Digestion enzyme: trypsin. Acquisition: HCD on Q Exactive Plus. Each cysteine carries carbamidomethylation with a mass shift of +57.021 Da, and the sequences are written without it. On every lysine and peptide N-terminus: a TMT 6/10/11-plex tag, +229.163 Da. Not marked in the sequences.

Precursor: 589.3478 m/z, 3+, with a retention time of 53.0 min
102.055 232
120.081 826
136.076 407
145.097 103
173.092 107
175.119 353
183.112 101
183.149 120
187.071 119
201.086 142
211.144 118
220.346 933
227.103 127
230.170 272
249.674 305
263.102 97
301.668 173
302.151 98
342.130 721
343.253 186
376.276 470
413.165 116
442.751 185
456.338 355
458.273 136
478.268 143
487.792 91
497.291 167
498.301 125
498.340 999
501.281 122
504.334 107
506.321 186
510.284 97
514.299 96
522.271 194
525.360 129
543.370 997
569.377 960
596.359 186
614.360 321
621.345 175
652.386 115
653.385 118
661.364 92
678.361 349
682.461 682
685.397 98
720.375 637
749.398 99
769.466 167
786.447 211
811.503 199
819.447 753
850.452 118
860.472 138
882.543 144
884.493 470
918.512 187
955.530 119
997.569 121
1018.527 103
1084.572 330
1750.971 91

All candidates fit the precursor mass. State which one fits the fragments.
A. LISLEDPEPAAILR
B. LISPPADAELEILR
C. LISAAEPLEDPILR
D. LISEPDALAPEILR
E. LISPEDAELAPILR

E, sequence LISPEDAELAPILR. Matched fragment ions of the b and y series: 6 for A, 4 for B, 6 for C, 10 for D and 15 for E.

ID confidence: 99%
Annotated peaks: 102.055 [imm E]; 175.119 [y1]; 230.170 [whole tag]; 249.674 [y4 2+]; 342.130 [int PED]; 343.253 [b1]; 413.165 [int PEDA]; 456.338 [b2]; 498.340 [y4]; 525.360 [b3-H2O]; 543.370 [b3]; 569.377 [y5]; 682.461 [y6]; 769.466 [b5]; 811.503 [y7]; 882.543 [y8]; 884.493 [b6]; 955.530 [b7]; 997.569 [y9]; 1084.572 [b8]
Probable co-eluting peptide: DLFDVVTAGVVTM[Oxidation]R/3 at m/z 589.99, with 522.271 [y4]; 678.361 [y6]; 720.375 [b4]; 749.398 [y7]; 819.447 [b5]; 918.512 [b6]